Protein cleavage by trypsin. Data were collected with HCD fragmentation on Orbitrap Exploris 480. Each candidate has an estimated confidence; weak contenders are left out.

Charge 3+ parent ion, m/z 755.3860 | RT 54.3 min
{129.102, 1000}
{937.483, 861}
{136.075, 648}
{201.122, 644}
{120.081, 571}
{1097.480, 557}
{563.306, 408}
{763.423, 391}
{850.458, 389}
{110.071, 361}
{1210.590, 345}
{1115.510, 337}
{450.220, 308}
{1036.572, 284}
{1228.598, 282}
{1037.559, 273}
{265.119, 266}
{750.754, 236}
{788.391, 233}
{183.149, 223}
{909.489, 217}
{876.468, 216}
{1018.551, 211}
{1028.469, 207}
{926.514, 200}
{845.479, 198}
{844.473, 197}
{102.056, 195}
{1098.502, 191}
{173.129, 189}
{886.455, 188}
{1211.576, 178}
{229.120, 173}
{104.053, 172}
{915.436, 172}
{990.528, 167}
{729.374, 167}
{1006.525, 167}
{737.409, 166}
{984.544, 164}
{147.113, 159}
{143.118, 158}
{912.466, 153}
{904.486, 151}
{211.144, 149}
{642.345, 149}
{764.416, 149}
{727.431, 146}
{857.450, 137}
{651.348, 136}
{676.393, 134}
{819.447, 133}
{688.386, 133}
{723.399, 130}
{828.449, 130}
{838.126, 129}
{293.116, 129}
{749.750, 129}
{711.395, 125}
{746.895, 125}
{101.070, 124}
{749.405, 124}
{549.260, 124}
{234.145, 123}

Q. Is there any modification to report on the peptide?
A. None to report.

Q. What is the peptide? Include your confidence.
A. DLGDVYHDISLVSSSLLTDSK
Estimated confidence: confident, 99%

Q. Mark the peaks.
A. 110.07 immonium H | 129.10 y1-H2O | 136.08 immonium Y | 147.11 y1 | 201.12 a2 | 229.12 b2 | 234.15 y2 | 450.22 y4 | 563.31 y5 | 676.39 y6 | 763.42 y7 | 850.46 y8 | 937.48 y9 | 1018.55 y10-H2O | 1028.47 b9 | 1036.57 y10 | 1097.48 b10-H2O | 1115.51 b10 | 1210.59 b11-H2O | 1228.60 b11